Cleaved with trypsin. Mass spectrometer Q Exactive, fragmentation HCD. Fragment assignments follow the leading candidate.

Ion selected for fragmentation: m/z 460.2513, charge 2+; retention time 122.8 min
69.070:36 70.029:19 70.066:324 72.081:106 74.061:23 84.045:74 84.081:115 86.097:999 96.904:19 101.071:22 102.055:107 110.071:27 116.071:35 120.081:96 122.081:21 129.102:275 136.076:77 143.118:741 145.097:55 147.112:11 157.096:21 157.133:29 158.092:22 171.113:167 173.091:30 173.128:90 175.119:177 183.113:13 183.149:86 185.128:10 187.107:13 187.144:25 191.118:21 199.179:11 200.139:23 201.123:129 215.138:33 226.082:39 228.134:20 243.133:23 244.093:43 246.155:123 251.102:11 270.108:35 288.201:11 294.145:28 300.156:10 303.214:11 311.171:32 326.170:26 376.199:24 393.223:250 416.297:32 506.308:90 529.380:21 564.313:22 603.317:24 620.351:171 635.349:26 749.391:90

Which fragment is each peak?
175.12	y1 +R
288.20	y2 +I
506.31	y4 +FA
228.13	b2 +QV
158.09	y1-17
101.07	a1
200.14	a2
72.08	immonium V
84.05	immonium E-18
86.10	immonium L/I
102.06	immonium E
120.08	immonium F

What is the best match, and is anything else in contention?
QVEGFAIR
Posterior probability: 85%
Competing matches: n/a

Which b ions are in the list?
b2.

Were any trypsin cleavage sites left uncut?
Missed sites: 0.

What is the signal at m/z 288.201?
The signal at m/z 288.201 corresponds to y2, namely the last 2 residues (IR), charge 1+.